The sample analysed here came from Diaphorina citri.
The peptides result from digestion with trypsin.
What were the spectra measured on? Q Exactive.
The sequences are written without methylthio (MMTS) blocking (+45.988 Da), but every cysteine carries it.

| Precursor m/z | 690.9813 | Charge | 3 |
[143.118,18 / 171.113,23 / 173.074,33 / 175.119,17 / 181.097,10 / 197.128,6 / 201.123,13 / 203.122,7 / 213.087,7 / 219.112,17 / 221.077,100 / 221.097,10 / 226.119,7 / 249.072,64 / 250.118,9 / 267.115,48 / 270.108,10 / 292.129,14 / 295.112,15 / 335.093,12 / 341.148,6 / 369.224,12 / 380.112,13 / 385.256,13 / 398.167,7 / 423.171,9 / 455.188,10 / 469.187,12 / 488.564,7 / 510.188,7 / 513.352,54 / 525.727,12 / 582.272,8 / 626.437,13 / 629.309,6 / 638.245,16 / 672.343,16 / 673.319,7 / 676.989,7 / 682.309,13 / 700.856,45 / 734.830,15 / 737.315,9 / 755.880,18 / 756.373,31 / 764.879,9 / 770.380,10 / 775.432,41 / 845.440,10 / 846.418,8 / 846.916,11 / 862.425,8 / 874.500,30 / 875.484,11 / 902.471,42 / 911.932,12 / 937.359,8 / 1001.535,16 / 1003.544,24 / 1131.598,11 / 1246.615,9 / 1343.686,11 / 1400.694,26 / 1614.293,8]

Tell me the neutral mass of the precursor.
The neutral mass is 2069.922 Da, from (m/z − 1.00728) × 3.

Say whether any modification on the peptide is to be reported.
No, none.

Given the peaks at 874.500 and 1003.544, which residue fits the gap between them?
Gap 129.044: glutamate (E), residue mass 129.043.

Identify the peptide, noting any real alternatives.
CVMYQGPDQEVCLPLRK, near certain

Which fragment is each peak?
213.087 → internal PD
221.077 → a2
249.072 → b2
267.115 → internal MY-CO
270.108 → internal GPD
292.129 → internal YQ
295.112 → internal MY
341.148 → internal PDQ
380.112 → b3
398.167 → internal QGPD
423.171 → internal MYQ
513.352 → y4
626.437 → y5
672.343 → y11(2+)
700.856 → y12(2+)
755.880 → y13-H2O(2+)
756.373 → y13-NH3(2+)
764.879 → y13(2+)
775.432 → y6
846.418 → y14(2+)
846.916 → y14(2+) iso1
874.500 → y7
911.932 → y15(2+)
1003.544 → y8
1131.598 → y9
1246.615 → y10
1343.686 → y11
1400.694 → y12

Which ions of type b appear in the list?
b2 and b3.

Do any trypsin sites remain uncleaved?
1 left uncut: after R16.

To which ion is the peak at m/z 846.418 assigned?
That's y14(2+) at m/z 846.418, in other words the last 14 residues (YQGPDQEVCLPLRK), charge 2+.

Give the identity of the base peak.
The peak at m/z 221.077 belongs to a2, i.e. the first 2 residues (CV), charge 1+, minus CO.